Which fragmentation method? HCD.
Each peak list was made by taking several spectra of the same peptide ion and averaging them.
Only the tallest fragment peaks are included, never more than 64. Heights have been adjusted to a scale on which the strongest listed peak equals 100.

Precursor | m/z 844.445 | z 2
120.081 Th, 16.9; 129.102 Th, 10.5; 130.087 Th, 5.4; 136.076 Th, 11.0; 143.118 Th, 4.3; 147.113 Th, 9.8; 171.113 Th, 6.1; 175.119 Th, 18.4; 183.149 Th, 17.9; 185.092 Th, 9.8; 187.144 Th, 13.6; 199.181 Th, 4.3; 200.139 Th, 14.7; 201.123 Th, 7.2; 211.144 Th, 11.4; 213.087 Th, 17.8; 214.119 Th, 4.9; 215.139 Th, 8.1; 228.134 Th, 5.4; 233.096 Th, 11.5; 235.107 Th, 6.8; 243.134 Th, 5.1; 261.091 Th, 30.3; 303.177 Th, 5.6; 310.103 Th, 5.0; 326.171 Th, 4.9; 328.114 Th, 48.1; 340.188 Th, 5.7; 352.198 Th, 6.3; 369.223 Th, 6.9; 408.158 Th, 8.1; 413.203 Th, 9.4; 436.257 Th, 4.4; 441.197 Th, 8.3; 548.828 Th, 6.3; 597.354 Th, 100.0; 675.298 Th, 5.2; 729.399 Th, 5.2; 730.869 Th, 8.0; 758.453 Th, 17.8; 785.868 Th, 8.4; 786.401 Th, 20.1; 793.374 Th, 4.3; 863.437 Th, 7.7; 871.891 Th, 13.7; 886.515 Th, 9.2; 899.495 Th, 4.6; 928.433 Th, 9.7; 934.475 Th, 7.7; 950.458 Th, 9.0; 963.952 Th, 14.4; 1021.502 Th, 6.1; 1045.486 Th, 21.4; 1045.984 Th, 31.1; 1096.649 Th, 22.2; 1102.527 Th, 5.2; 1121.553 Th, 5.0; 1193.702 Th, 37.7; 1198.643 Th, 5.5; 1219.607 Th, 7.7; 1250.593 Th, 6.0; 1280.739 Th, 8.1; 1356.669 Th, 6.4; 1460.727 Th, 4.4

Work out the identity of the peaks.
- 175.119: y1
- 303.177: y2
- 758.453: y7
- 886.515: y8
- 1096.649: y10
- 548.828: y10(2+)
- 1193.702: y11
- 597.354: y11(2+)
- 1280.739: y12
- 261.091: b2
- 408.158: b3
- 233.096: a2
- 436.257: int. PPLQ
- 120.081: imm F

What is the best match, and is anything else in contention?
MEFSPPLQGATLIQR
Est. probability: 99%
Next best: none close